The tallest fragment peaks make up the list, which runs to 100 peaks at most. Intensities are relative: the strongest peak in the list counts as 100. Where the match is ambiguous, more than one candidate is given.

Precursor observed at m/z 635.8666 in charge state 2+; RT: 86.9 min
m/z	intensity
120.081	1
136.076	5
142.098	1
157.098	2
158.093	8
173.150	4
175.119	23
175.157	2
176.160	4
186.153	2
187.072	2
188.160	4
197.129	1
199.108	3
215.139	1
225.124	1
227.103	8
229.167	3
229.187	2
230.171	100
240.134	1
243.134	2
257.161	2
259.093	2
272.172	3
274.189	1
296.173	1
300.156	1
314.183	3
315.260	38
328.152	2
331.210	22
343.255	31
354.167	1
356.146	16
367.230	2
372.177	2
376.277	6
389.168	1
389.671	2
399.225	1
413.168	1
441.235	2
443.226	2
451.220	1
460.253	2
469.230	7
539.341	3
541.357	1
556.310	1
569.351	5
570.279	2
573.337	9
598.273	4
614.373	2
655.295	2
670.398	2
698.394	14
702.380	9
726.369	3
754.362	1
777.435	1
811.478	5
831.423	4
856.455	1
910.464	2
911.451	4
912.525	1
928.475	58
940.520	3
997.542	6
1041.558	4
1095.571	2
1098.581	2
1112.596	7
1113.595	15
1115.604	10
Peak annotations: y1 +R at 175.12, y2 +V at 274.19, y3 +G at 331.21, y4 +E at 460.25, y5 +L at 573.34, y6 +E at 702.38, y7 +E at 831.42, y8 +P at 928.48, b1 +[+229.1629]-I at 343.26, b3 +PE at 569.35, b4 +E at 698.39, b5 +L at 811.48, b6 +E at 940.52, b7 +G at 997.54, y1-NH3 at 158.09, y2-NH3 at 257.16, y3-NH3 at 314.18, y4-NH3 at 443.23, y5-NH3 at 556.31, y8-H2O at 910.46, y8-NH3 at 911.45, a1 at 315.26, a3 at 541.36, a4 at 670.40, a6 at 912.53, int(GV) at 157.10, int(EG) at 187.07, int(PE-CO) at 199.11, int(EL-CO) at 215.14, int(EL-H2O) at 225.12, int(PE) at 227.10, int(EL) at 243.13, int(EE) at 259.09, int(LEG) at 300.16, int(EEL-H2O) at 354.17, int(PEE) at 356.15, int(EEL) at 372.18, int(LEGV) at 399.23, int(PEEL) at 469.23, int(PEELE) at 598.27, int(PEELEG) at 655.30, tag ion at 230.17
Assignment: [+229.1629]-IPEELEGVR
Conf.: firm, 99%
Competing matches: none found
Modifications: a TMT 6/10/11-plex tag on the N-terminus; Elemental formula: C53[13C]4H96N13[15N]O18; Theoretical neutral mass: 1269.7132 Da; Error: +4.3 ppm; Share of listed intensity explained: 80%; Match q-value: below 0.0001; Protein's organism: Mus musculus

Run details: Taxonomy: Mus musculus. Conditions of this sample: material: spinal cord, Triton X-100 insoluble fraction; extract: 0.5% Triton X-100 insoluble fraction. Protease used: trypsin. Acquired on Orbitrap Fusion Lumos.